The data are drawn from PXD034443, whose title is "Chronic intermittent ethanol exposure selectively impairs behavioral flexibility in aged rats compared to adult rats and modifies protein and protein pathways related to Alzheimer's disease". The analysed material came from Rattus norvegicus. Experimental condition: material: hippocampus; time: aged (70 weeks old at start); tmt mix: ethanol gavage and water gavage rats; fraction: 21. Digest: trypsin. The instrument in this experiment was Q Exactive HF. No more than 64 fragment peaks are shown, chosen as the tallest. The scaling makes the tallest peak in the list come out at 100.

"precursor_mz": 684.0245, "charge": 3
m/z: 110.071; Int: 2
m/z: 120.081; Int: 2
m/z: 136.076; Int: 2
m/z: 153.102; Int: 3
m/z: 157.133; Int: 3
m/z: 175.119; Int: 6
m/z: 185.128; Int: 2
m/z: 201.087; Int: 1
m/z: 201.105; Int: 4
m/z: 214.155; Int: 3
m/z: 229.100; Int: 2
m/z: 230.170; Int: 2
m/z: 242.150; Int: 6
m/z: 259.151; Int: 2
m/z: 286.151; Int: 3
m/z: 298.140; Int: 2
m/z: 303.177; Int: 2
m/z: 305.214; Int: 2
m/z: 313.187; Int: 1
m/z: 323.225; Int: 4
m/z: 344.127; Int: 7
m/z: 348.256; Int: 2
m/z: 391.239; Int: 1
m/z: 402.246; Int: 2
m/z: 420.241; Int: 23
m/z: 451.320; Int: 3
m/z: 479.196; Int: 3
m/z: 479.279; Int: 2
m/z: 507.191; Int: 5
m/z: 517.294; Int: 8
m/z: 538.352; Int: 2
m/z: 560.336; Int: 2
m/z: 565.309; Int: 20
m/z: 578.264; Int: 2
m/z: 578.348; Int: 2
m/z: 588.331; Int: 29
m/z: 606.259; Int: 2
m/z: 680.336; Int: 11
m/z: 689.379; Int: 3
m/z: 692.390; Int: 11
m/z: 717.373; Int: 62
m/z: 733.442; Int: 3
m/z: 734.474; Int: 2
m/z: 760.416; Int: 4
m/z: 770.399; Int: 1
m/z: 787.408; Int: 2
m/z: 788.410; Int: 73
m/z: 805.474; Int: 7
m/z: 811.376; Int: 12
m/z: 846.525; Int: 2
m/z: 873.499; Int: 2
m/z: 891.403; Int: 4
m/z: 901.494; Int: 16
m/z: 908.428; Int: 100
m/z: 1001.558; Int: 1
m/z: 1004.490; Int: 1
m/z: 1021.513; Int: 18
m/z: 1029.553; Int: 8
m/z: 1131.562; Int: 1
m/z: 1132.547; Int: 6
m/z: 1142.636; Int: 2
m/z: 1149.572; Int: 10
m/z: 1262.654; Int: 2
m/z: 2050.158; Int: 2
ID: [+304.2071]-DPAEALQLPMDYVQR (confidence 0.99)
PTMs: a TMTpro tag on the N-terminus; Formula: C84[13C]7H145N21[15N]2O28S; Precursor error: -0.4 ppm; Intensity explained: 88%
Peak identities: 136.08 immonium Y, 157.13 AL-CO internal, 175.12 y1, 185.13 AL internal, 201.09 AE internal, 201.11 PM-CO internal, 214.16 LQ-CO internal, 229.10 PM internal, 242.15 LQ internal, 286.15 y2-NH3, 298.14 PAE internal, 303.18 y2, 305.21 whole tag, 313.19 ALQ internal, 344.13 PMD internal, 402.25 y3, 420.24 b1, 507.19 PMDY internal, 517.29 b2, 560.34 a3, 565.31 y4, 588.33 b3, 606.26 PMDYV internal, 680.34 y5, 689.38 a4, 717.37 b4, 760.42 a5, 770.40 b5-H2O, 788.41 b5, 811.38 y6, 873.50 a6, 891.40 y7-NH3, 901.49 b6, 908.43 y7, 1001.56 a7, 1004.49 y8-NH3, 1021.51 y8, 1029.55 b7, 1131.56 y9-H2O, 1132.55 y9-NH3, 1142.64 b8, 1149.57 y9, 1262.65 y10